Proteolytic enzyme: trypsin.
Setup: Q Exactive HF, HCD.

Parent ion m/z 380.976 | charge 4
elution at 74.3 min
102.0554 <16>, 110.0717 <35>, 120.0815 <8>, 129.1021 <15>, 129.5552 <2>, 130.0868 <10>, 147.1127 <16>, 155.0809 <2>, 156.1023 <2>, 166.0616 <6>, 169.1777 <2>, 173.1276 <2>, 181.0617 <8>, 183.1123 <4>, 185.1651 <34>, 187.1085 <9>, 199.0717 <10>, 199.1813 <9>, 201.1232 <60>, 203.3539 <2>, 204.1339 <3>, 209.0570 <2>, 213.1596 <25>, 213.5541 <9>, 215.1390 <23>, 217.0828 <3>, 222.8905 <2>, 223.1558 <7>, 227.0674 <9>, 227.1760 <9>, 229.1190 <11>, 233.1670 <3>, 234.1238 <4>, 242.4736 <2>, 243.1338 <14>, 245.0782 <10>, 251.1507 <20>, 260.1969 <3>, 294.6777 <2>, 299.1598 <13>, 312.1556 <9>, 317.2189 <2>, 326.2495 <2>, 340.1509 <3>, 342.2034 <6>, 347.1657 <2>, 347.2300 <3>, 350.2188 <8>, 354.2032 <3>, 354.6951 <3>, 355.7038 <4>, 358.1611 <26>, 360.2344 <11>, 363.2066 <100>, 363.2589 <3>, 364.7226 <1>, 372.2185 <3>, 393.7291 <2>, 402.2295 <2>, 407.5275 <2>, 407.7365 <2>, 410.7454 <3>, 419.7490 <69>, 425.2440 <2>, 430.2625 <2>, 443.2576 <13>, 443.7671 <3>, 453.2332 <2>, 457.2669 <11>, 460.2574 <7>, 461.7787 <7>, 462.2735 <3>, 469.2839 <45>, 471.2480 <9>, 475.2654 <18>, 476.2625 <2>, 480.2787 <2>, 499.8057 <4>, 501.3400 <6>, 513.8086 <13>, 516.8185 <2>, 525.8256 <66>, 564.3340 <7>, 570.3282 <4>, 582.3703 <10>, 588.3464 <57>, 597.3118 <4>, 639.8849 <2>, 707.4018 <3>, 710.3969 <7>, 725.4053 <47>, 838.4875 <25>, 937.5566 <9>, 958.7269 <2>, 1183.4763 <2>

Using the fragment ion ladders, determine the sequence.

Precursor at m/z 380.976 and 4+, hence neutral mass 1519.875 Da.

For the y series, read from the C-terminus and start from water plus a proton (19.018):
y1 147.1127: +128.0949 = K
y2 204.1339: +57.0212 = G
y3 360.2344: +156.1005 = R
y4 475.2654: +115.0310 = D
y5 588.3464: +113.0810 = L/I
y6 725.4053: +137.0589 = H
y7 838.4875: +113.0822 = L/I
y8 937.5566: +99.0691 = V
End of the y ladder to MH+: 583.33 = a stretch of undetermined residues

The b series is read from the N-terminus and starts from a proton (1.007):
b2 243.1338: +242.1265 = a gap (could be E + L/I, or K + N, in either order)
b3 358.1611: +115.0273 = D
b4 471.2480: +113.0869 = L/I

b 471.2480 plus y 937.5566 differs from the neutral mass plus two protons by 113.08 = L/I

What the steps support is [gap 242.1265]DLLVLHLDRGK; they leave the rest open. Mass does not tell L from I, so L stands for either.

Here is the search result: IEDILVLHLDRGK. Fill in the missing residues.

IE accounts for the 242.1265 gap (calc. 242.127).
The whole peptide comes to 1519.872 Da, against 1519.875 measured.

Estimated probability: 99%
Labelled peaks:
363.2066 → y6²⁺
419.7490 → y7²⁺
525.8256 → y9²⁺
201.1232 → int(DI-CO)
588.3464 → y5
725.4053 → y6
469.2839 → y8²⁺
110.0717 → imm H
185.1651 → int(LV-CO)
358.1611 → b3
838.4875 → y7
213.1596 → int(LV)
215.1390 → a2
251.1507 → int(LH)
475.2654 → y4
102.0554 → imm E
147.1127 → y1
129.1021 → y1-H2O
243.1338 → b2
360.2344 → y3
229.1190 → int(DI)
130.0868 → y1-NH3
245.0782 → int(ED)
582.3703 → y10²⁺
199.1813 → int(IL-CO)
227.0674 → int(ED-H2O)
187.1085 → y2-NH3
227.1760 → int(IL)
937.5566 → y8
471.2480 → b4
350.2188 → int(VLH)
223.1558 → int(LH-CO)
342.2034 → int(DIL)
340.1509 → b3-H2O
217.0828 → int(ED-CO)
354.2032 → y6-H2O²⁺
410.7454 → y7-H2O²⁺
204.1339 → y2
354.6951 → y6-NH3²⁺
707.4018 → y6-H2O
639.8849 → y11²⁺
242.4736 → y6³⁺
453.2332 → b4-H2O
516.8185 → y9-H2O²⁺
294.6777 → y5²⁺